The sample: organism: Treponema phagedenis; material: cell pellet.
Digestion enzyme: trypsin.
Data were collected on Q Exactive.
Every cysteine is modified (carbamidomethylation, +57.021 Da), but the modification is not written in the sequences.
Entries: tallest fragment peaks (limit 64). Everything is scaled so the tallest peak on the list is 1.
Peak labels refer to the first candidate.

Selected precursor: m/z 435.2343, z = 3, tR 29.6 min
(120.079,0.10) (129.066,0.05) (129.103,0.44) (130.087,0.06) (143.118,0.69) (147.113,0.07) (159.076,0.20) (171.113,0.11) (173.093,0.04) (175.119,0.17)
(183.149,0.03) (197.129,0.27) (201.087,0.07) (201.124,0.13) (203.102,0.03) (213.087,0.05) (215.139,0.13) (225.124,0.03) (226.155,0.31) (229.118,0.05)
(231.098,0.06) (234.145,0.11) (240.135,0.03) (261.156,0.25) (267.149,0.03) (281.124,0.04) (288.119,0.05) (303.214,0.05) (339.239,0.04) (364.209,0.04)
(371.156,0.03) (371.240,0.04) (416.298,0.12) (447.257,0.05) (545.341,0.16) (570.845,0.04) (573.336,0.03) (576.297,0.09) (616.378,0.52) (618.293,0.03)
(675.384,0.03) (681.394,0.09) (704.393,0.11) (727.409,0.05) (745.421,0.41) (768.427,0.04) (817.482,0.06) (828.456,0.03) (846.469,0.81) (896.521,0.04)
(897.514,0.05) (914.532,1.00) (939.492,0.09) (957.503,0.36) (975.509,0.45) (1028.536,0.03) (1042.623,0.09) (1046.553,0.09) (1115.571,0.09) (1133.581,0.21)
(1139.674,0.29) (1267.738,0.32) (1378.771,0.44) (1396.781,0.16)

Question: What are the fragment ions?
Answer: 175.119 (y1 +R) | 303.214 (y2 +K) | 416.298 (y3 +L) | 545.341 (y4 +E) | 616.378 (y5 +A) | 745.421 (y6 +E) | 846.469 (y7 +T) | 975.509 (y8 +E) | 1046.553 (y9 +A) | 1133.581 (y10 +S) | 171.113 (b2 +GI) | 727.409 (y6-H2O) | 364.209 (y6-H2O++) | 828.456 (y7-H2O) | 957.503 (y8-H2O) | 1028.536 (y9-H2O) | 1115.571 (y10-H2O) | 240.135 (b3-H2O) | 143.118 (a2) | 159.076 (int. SA) | 173.093 (int. AE-CO) | 201.087 (int. AE) | 201.124 (int. IS) | 203.102 (int. ET-CO) | 213.087 (int. ET-H2O) | 231.098 (int. ET) | 288.119 (int. SAE)

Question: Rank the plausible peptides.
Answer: GISAETEAELKR
ID confidence: almost certain, 99%
Likely co-fragmented peptide: ELVEGAPKPLKENVSK [z=4] - 147.113 (y1) | 234.145 (y2) | 447.257 (y4) | 576.297 (y5) | 704.393 (y6) | 817.482 (y7) | 914.532 (y8) | 1042.623 (y9) | 1139.674 (y10) | 1267.738 (y12) | 1396.781 (y13)